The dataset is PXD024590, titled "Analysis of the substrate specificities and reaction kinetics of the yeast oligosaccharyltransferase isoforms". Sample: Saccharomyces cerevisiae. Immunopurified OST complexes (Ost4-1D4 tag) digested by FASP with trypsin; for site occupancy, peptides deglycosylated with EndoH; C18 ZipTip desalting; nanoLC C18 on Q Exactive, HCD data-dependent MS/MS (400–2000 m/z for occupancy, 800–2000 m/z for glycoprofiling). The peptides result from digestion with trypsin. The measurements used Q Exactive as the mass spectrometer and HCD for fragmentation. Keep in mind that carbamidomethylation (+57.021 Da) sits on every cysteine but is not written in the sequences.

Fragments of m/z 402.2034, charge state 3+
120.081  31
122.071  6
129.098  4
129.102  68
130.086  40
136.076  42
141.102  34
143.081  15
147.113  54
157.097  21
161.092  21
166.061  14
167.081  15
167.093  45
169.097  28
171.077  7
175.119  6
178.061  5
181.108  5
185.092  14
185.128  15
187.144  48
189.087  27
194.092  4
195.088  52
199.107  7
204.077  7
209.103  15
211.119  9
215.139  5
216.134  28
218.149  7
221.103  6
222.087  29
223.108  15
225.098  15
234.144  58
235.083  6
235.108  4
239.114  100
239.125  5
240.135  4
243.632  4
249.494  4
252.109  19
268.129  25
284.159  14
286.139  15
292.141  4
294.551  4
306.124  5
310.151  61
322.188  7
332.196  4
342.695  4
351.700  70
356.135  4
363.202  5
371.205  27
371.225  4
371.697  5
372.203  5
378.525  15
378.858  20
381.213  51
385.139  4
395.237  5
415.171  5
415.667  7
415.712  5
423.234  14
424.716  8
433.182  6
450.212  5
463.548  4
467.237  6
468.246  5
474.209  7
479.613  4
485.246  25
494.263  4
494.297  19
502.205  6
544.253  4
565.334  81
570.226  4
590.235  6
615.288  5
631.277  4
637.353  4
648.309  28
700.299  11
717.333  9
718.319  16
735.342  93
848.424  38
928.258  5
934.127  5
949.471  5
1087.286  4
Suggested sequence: APSTLSYNHSK
Conf.: 99%
Modifications: none; Calculated mass: 1203.5884 Da; Mass error: -0.0 ppm; Explained intensity: 39%; Bond coverage: 10 of 10; From protein: RNA-binding protein NAB6 (NAB6, Q03735); Observed mass: 1203.588 Da; Stretches of unproven order: none
Fragment assignments: 129.102 (y1-H2O); 130.086 (y1-NH3); 136.076 (Y immonium); 141.102 (a2); 147.113 (y1); 169.097 (b2); 216.134 (y2-H2O); 234.144 (y2); 268.129 (internal-PST-H2O); 286.139 (internal-PST); 371.205 (y3); 378.525 (y10+++); 378.858 (y10+++ M+1); 415.171 (internal-YNH); 415.712 (y7-H2O++); 424.716 (y7++); 467.237 (y4-H2O); 485.246 (y4); 502.205 (internal-SYNH); 631.277 (y5-NH3); 648.309 (y5); 717.333 (y6-H2O); 718.319 (y6-NH3); 735.342 (y6); 848.424 (y7); 949.471 (y8)
Likely interfering peptide: THAIFSK/2 at m/z 402.22, with 239.114 (b2); 310.151 (b3); 381.213 (y3); 423.234 (b4); 494.297 (y4); 565.334 (y5)